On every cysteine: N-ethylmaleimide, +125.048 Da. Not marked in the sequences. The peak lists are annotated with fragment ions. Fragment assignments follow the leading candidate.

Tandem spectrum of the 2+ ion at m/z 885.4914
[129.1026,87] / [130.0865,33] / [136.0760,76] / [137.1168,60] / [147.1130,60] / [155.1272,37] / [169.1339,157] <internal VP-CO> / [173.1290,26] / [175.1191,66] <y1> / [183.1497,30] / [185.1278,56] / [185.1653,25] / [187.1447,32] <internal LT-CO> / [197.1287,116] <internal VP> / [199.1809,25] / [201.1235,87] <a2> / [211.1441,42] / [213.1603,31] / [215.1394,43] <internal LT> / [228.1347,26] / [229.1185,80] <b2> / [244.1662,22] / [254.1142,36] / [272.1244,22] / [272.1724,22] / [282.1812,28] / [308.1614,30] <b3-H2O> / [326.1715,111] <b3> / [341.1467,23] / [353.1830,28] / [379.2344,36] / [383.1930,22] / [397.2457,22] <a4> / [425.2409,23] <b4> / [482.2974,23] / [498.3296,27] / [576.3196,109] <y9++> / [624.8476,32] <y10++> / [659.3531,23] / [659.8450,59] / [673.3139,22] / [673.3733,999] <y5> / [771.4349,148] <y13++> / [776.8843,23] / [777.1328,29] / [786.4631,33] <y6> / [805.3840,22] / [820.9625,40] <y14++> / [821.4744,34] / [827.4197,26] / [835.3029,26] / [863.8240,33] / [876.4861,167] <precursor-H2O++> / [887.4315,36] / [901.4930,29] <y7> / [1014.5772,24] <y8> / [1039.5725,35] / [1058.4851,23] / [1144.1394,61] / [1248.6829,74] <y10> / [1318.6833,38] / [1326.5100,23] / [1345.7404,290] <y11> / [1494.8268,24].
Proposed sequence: EVPVPPHIDIFHLTR
Certainty: very high
PTMs: none | Elemental formula: C83H128N22O21 | Calculated monoisotopic mass: 1768.9624 Da | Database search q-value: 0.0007 | Source protein: ATP-binding cassette sub-family F member 2 (Dmel\CG9281, Q9VXR5) | Location: 123-137 | Organism: Drosophila melanogaster

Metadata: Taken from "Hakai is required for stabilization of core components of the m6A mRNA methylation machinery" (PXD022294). The sample is from Drosophila melanogaster. Sample details: strain: S2R+; material: cells; silac mix: Hakai knockdown (heavy) vs lacZ control knockdown (light), forward. Proteins were cut into peptides with trypsin. The instrument in this experiment was Q Exactive Plus; ions were fragmented by HCD.